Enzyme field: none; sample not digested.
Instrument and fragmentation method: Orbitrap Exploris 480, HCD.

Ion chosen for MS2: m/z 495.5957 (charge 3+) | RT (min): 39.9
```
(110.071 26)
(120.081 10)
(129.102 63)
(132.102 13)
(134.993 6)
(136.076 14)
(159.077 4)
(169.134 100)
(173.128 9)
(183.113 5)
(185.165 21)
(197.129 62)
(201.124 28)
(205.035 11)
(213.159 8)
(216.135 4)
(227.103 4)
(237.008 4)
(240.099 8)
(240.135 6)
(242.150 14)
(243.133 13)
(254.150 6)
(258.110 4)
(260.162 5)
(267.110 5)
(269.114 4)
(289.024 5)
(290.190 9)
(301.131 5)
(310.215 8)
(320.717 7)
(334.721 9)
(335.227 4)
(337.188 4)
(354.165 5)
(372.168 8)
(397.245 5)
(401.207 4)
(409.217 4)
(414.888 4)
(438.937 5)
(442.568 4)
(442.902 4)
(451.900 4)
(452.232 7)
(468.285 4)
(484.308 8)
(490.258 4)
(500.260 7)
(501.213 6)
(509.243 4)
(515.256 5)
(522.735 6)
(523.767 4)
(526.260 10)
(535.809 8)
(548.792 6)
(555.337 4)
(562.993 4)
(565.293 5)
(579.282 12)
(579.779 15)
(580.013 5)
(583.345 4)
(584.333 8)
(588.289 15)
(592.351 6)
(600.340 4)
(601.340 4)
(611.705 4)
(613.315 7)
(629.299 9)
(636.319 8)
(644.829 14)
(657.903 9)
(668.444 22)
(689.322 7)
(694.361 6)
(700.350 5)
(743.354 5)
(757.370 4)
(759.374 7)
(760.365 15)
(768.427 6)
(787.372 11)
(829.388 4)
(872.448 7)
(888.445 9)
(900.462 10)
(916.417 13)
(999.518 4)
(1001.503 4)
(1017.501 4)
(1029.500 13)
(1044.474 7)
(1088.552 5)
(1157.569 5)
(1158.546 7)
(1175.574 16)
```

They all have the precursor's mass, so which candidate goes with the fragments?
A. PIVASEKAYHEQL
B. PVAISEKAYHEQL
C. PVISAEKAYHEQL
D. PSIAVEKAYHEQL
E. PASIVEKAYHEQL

C
Ion types: b and y; matched: 14 for A, 13 for B, 18 for C, 11 for D and 11 for E.

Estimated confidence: high, 99%
Assigned peaks: 110.071 H immonium, 132.102 y1, 136.076 Y immonium, 159.077 int. SA, 169.134 a2, 173.128 int. IS-28, 183.113 int. IS-18, 185.165 int. VI-28, 197.129 b2, 201.124 int. IS, 213.159 int. VI, 240.099 int. EQ-18, 242.150 y2-18, 243.133 y2-17, 258.110 int. EQ, 260.162 y2, 267.110 int. HE, 301.131 int. YH, 310.215 b3, 372.168 y6-17(2+), 397.245 b4, 468.285 b5, 500.260 int. KAYH, 501.213 int. AYHE, 509.243 y4-17, 526.260 y4, 548.792 b10(2+), 579.282 y10-18(2+), 579.779 y10-17(2+), 588.289 y10(2+), 613.315 b11(2+), 636.319 y11-17(2+), 644.829 y11(2+), 689.322 y5, 694.361 y12(2+), 760.365 y6, 888.445 y7, 1017.501 y8, 1088.552 y9, 1157.569 y10-18, 1158.546 y10-17, 1175.574 y10